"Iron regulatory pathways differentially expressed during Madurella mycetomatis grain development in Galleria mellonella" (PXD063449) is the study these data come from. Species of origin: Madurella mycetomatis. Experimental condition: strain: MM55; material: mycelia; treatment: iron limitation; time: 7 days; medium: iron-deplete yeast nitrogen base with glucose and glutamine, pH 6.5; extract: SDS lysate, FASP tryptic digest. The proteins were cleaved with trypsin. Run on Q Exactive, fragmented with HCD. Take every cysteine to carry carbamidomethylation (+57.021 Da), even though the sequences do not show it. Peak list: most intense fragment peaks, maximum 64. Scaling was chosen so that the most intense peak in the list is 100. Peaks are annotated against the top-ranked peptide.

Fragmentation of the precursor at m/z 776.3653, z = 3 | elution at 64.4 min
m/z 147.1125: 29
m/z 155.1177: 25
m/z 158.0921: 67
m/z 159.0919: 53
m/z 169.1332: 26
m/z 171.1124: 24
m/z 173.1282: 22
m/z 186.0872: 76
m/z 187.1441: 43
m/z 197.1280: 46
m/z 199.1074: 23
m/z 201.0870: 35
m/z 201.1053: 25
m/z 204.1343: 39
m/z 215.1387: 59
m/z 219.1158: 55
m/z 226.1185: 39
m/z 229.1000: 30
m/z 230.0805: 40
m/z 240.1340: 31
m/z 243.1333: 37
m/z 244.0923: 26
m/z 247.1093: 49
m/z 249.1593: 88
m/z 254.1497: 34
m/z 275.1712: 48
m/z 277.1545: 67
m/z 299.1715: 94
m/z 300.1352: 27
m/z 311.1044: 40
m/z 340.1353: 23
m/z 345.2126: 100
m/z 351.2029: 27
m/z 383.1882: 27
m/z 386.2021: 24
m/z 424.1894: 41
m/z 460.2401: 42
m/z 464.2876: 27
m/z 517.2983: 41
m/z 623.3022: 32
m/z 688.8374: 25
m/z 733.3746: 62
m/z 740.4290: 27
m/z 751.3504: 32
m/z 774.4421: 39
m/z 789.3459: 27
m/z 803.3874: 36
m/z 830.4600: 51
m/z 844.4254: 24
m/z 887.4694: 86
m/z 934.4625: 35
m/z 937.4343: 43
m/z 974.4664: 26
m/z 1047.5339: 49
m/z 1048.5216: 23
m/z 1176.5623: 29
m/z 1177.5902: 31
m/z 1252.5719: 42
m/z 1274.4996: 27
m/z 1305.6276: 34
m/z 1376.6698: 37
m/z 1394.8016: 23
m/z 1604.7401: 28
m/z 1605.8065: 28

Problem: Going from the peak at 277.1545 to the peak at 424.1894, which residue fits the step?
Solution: Peak-to-peak difference 147.0349; matches methionine (M) with oxidation, residue mass 147.0354.

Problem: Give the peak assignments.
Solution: 147.1125 y1, 204.1343 y2, 249.1593 a2, 275.1712 y3, 277.1545 b2, 300.1352 internal PMA, 386.2021 y4-H2O, 424.1894 b3, 517.2983 y5, 688.8374 y12++, 774.4421 y7, 934.4625 y8, 1047.5339 y9, 1305.6276 y11, 1376.6698 y12

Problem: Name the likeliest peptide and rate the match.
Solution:
* LYM(ox)VAEPMAEELCKEIEAGK (90%)

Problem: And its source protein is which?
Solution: Elongation factor 2 (MMYC01_204380, A0A175W8E2), residues 587 to 606.